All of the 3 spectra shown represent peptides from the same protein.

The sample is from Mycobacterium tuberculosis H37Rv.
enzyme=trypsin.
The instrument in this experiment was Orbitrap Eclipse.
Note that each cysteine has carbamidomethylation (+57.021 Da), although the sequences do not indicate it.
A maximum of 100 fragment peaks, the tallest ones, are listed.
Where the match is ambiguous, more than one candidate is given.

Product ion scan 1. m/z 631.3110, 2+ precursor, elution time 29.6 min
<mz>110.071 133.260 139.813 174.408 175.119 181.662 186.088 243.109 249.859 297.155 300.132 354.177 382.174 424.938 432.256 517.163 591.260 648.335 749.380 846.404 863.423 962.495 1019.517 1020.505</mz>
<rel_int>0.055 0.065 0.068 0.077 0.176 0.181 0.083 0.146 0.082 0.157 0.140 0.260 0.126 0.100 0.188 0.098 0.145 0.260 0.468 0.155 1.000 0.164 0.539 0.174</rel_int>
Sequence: GGQGVNTTDSAVR (prob. 0.99)
Fragment ions:
175.12	y1
432.26	y4
648.34	y6
749.38	y7
863.42	y8
962.50	y9
1019.52	y10
243.11	b3
300.13	b4
846.40	y8-NH3
382.17	b5-NH3
186.09	int GQ

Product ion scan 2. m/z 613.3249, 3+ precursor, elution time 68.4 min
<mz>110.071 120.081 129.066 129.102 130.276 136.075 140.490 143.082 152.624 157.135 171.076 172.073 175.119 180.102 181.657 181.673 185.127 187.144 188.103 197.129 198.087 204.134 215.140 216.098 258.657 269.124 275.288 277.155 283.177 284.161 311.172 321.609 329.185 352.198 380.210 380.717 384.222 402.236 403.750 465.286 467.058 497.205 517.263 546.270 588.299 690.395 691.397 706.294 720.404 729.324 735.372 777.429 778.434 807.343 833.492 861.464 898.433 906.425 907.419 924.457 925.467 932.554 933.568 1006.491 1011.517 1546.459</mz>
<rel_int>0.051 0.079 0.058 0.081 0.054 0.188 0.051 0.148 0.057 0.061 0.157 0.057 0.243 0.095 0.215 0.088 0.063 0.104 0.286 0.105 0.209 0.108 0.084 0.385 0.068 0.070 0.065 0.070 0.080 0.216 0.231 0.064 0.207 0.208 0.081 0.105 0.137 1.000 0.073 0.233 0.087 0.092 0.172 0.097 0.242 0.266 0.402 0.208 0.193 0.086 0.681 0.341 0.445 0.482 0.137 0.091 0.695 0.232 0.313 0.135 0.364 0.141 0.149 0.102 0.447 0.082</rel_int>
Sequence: ITHLPTGIVVTCQNER (prob. 0.99)
Fragment ions:
175.12	y1
546.27	y4
706.29	y5
807.34	y6
906.43	y7
588.30	y10++
215.14	b2
352.20	b3
465.29	b4
720.40	b7
833.49	b8
932.55	b9
735.37	y13-NH3++
197.13	b2-H2O
187.14	a2
110.07	imm(H)
Likely co-fragmented peptide: NTLYFADPTGK (2+), giving y2 204.13, b2 216.10, b3 329.19, y4 402.24, y5 517.26, y8 898.43, y9 1011.52

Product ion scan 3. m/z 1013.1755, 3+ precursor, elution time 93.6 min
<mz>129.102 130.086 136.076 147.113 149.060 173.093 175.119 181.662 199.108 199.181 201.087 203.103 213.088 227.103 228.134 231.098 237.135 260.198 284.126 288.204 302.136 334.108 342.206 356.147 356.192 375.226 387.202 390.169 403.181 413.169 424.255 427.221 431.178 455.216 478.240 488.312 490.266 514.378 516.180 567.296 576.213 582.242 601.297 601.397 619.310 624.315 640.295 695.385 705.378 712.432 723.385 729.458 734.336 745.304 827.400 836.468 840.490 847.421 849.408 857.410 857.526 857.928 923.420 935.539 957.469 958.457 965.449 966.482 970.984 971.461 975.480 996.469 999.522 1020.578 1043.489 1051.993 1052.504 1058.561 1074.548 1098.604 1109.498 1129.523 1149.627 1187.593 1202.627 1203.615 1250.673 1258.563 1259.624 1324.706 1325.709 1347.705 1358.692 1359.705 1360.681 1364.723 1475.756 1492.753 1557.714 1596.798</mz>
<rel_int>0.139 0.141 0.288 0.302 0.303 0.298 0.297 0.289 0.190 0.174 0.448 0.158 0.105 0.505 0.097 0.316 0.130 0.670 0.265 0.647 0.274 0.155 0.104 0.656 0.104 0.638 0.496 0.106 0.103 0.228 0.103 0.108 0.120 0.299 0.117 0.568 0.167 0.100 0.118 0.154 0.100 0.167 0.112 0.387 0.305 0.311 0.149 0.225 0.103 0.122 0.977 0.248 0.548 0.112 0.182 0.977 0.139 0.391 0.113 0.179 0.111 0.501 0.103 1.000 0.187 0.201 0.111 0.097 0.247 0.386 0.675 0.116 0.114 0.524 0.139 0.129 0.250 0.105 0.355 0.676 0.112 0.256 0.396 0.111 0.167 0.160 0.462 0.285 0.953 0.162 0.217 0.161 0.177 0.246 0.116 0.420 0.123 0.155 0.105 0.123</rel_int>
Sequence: VHTSAAGVLVYPEPEEVGQVQIDESDLR (prob. 0.99)
Fragment ions:
175.12	y1
288.20	y2
490.27	y4
619.31	y5
734.34	y6
847.42	y7
975.48	y8
1074.55	y9
1202.63	y10
1259.62	y11
1358.69	y12
857.41	y15++
1051.99	y18++
237.14	b2
567.30	b6
624.32	b7
723.39	b8
836.47	b9
935.54	b10
1098.60	b11
1324.71	b13
601.30	y5-H2O
957.47	y8-H2O
958.46	y8-NH3
1043.49	y18-NH3++
478.24	b5-H2O
705.38	b8-H2O
695.39	a8
228.13	int AGV
356.15	int EPE
390.17	int YPE
455.22	int PEEV
582.24	int PEPEE
640.30	int PEEVGQ
136.08	imm(Y)
1052.50	y18++ isotope
1325.71	b13 isotope
1359.71	y12 isotope

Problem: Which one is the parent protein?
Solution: Peptide chain release factor 1 (prfA, P9WHG3).

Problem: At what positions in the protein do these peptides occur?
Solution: VHTSAAGVLVYPEPEEVGQVQIDESDLR (197-224), GGQGVNTTDSAVR (234-246), ITHLPTGIVVTCQNER (247-262).

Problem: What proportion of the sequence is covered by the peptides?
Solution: 57 of 357 residues (16%).